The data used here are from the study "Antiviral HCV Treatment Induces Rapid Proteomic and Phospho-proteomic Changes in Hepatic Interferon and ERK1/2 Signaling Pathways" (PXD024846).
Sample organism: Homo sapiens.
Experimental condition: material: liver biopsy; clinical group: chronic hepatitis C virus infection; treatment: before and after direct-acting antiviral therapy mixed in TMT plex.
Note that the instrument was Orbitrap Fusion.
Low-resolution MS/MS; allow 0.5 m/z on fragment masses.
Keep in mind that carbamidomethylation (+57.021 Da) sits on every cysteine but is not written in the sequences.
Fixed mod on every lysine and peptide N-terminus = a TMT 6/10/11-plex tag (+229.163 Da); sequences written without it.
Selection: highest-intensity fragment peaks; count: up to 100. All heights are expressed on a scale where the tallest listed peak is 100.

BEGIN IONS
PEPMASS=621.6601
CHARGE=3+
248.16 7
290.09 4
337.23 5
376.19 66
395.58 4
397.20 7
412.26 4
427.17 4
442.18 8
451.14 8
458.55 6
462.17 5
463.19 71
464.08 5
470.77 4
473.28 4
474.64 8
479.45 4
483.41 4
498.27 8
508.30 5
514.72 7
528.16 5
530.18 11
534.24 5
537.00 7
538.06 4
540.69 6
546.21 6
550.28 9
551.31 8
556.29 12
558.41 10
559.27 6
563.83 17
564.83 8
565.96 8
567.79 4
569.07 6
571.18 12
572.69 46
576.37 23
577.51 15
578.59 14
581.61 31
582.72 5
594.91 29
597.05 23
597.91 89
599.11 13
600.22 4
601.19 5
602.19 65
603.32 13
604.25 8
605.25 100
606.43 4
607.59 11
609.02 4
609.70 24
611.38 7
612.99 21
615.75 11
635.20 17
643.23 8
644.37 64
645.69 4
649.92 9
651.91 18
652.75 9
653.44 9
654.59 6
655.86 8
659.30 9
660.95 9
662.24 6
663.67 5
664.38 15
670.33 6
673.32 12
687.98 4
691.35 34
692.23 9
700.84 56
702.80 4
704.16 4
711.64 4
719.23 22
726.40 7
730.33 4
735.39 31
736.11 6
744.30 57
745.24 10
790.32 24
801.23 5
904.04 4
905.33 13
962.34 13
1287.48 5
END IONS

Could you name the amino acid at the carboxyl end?
Residue: lysine (K).

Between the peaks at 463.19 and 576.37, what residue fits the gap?
That is a gap of 113.18, so it matches leucine or isoleucine (L/I) (residue mass 113.08).

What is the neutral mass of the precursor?
1861.958 Da, which is the difference m/z − 1.00728 multiplied by 3.

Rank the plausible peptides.
S[+79.9663]PGPAADGPIDLSK
P(correct): 99%

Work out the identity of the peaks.
y1 = 376.19 | b1 = 397.20 | y2 = 463.19 | y2 M+1 = 464.08 | b9++ = 530.18 | b4-H3PO4 = 550.28 | y3-H2O = 558.41 | y9-H2O++ = 563.83 | y9++ = 572.69 | y3 = 576.37 | p-H2O+++ = 615.75 | b11-H2O++ = 635.20 | b11++ = 644.37 | b12-H3PO4++ = 651.91 | y4-H2O = 673.32 | y4 = 691.35 | y4 M+1 = 692.23 | b12++ = 700.84 | b5 = 719.23 | b13-H2O++ = 735.39 | b13++ = 744.30 | b6 = 790.32 | b7 = 905.33 | b8 = 962.34 | b11 = 1287.48

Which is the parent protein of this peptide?
Zinc finger protein ZFPM1 (ZFPM1, Q8IX07), residues 786 to 799.